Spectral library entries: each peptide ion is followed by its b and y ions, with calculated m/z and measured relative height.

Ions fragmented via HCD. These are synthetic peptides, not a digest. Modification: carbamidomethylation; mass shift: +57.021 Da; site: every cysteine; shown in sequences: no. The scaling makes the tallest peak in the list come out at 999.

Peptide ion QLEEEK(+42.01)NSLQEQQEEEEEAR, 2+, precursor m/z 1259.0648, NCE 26
175.119 130 y1+
242.150 60 b2+
246.156 230 y2+
371.193 90 b3+
375.199 310 y3+
500.235 90 b4+
504.241 310 y4+
629.278 240 b5+
633.284 300 y5+
762.326 330 y6+
799.383 240 b6+
891.369 380 y7+
913.426 130 b7+
1000.458 90 b8+
1019.428 460 y8+
1113.542 100 b9+
1138.494 90 y18++
1147.486 539 y9+
1276.529 999 y10+
1404.587 749 y11+
1517.671 250 y12+
1604.703 420 y13+
1718.746 270 y14+

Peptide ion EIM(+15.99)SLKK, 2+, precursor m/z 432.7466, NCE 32
147.113 999 y1+
243.134 180 b2+
275.208 799 y2+
311.683 290 y5++
368.225 140 y6++
388.292 120 y3+
475.324 689 y4+
622.359 889 y5+
718.380 70 b6+
735.443 110 y6+

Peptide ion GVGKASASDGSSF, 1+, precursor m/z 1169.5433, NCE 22
342.214 110 b4+
413.251 240 b5+
500.283 200 b6+
571.320 659 b7+
658.352 370 b8+
757.300 190 y8+
773.379 999 b9+
828.337 280 y9+
830.400 130 b10+
917.432 509 b11+
1004.464 659 b12+
1013.453 559 y11+

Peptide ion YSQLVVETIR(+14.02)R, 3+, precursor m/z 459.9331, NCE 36
175.119 519 y1+
251.103 110 b2+
280.187 190 y4++
344.709 90 y5++
394.243 390 y6++
443.777 599 y7++
458.320 20 y3+
500.319 649 y8++
559.367 80 y4+
564.348 420 y9++
607.864 999 y10++
688.410 100 y5+
787.478 170 y6+
886.547 90 y7+

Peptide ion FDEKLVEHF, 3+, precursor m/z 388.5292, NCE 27
166.086 340 y1+
263.103 100 b2+
303.145 330 y2+
386.721 230 y6++
392.145 50 b3+
432.188 200 y3+
451.243 260 y7++
499.751 120 b8++
508.756 999 y8++
520.240 30 b4+
531.256 370 y4+
633.324 40 b5+
644.340 480 y5+
772.435 150 y6+
861.435 30 b7+